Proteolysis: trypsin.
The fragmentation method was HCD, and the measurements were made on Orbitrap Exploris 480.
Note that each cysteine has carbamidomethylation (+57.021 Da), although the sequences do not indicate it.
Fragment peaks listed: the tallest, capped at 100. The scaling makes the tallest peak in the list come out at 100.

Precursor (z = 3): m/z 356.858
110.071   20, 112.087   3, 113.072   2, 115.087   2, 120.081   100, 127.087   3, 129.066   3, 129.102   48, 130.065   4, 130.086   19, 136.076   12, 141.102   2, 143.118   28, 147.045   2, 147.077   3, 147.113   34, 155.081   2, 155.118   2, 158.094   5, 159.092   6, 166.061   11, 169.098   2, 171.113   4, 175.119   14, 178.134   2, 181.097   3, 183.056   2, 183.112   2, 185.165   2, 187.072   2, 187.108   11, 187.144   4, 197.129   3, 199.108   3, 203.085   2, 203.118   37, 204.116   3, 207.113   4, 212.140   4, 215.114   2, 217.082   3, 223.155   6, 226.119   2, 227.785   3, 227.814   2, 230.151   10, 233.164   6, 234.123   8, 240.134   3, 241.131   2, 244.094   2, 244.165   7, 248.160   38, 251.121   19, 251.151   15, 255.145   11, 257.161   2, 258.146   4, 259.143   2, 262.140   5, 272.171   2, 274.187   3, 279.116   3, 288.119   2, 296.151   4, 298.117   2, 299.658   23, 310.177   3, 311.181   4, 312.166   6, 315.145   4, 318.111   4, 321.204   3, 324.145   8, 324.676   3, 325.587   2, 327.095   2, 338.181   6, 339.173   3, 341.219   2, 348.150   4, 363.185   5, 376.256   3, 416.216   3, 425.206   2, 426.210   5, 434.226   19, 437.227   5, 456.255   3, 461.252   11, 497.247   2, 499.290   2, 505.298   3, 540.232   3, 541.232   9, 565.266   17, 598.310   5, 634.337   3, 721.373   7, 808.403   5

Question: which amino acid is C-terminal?
Lysine, K.

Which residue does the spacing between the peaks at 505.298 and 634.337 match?
Spacing 129.039 -> glutamate (E), residue mass 129.043.

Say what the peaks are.
120.081 = imm. F, 129.102 = y1-H2O, 130.086 = y1-NH3, 147.113 = y1, 233.164 = a2, 241.131 = y6 3+, 376.256 = y3, 505.298 = y4, 634.337 = y5, 721.373 = y6, 808.403 = y7

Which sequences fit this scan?
LFSSEETKK
Posterior probability: 95%
Close rivals: LFSSEEKTK (5%)
The peaks leave doubt about the order of one residue pair.